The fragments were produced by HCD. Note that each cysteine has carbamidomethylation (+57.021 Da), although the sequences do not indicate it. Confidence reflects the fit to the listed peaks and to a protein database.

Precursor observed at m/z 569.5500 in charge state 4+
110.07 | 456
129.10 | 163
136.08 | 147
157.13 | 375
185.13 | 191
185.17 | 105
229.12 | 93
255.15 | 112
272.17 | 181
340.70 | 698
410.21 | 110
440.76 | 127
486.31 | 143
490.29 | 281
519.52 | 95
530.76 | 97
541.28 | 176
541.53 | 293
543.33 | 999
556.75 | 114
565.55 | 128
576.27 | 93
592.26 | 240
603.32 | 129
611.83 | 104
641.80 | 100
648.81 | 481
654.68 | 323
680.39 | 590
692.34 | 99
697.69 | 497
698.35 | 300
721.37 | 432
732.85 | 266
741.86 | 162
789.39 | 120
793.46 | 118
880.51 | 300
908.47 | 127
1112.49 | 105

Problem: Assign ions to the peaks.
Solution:
| m/z | ion |
|---|---|
| 110.07 | immonium H |
| 136.08 | immonium Y |
| 157.13 | a2 |
| 185.13 | b2 |
| 255.15 | y2-NH3 |
| 272.17 | y2 |
| 340.70 | y6²⁺ |
| 410.21 | b7²⁺ |
| 440.76 | y8²⁺ |
| 486.31 | y4 |
| 490.29 | y9²⁺ |
| 541.28 | y19⁴⁺ |
| 541.53 | y19⁴⁺+i |
| 543.33 | y5 |
| 603.32 | y11-NH3²⁺ |
| 611.83 | y11²⁺ |
| 648.81 | b11²⁺ |
| 654.68 | y17³⁺ |
| 680.39 | y6 |
| 697.69 | y18³⁺ |
| 698.35 | b12²⁺ |
| 721.37 | y19³⁺ |
| 732.85 | b13-H2O²⁺ |
| 741.86 | b13²⁺ |
| 789.39 | b14-H2O²⁺ |
| 880.51 | y8 |

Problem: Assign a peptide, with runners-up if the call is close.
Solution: LAEHRPDAYQDVSIHGTLPR, 0.99